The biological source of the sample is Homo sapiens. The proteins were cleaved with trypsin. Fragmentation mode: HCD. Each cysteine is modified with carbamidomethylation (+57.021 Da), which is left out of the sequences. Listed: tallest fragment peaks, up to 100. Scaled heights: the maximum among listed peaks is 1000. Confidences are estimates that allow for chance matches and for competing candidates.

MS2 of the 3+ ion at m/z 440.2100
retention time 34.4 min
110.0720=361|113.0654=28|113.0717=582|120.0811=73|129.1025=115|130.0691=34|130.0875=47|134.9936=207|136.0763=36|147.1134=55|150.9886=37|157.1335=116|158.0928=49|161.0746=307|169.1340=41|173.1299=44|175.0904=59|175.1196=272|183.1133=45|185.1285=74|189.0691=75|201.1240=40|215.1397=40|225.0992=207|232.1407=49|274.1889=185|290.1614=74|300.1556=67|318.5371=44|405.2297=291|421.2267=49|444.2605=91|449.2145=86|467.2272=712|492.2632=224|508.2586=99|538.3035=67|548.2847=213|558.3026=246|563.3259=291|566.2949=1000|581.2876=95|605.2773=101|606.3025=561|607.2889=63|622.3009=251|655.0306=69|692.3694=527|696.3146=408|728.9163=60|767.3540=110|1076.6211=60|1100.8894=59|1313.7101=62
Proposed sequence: HSLEVM(ox)NSMVR
Estimated probability: 0.60
Other candidates: HSLEVMNSM(ox)VR 0.25
These differ only in where the modification sits.
Protein: Tyrosine-protein phosphatase non-receptor type 14 (PTPN14, Q15678) | Protein positions: 641-651
Peak labels, assuming the first: 566.29 is b5, 467.23 is b4, 606.30 is y5, 110.07 is immonium H, 405.23 is y3, 175.12 is y1, 492.26 is y4, 548.28 is b5-H2O, 225.10 is b2, 274.19 is y2, 449.21 is b4-H2O, 538.30 is a5, 158.09 is y1-NH3, 183.11 is internal-SL-H2O, 173.13 is internal-SL-CO, 201.12 is internal-SL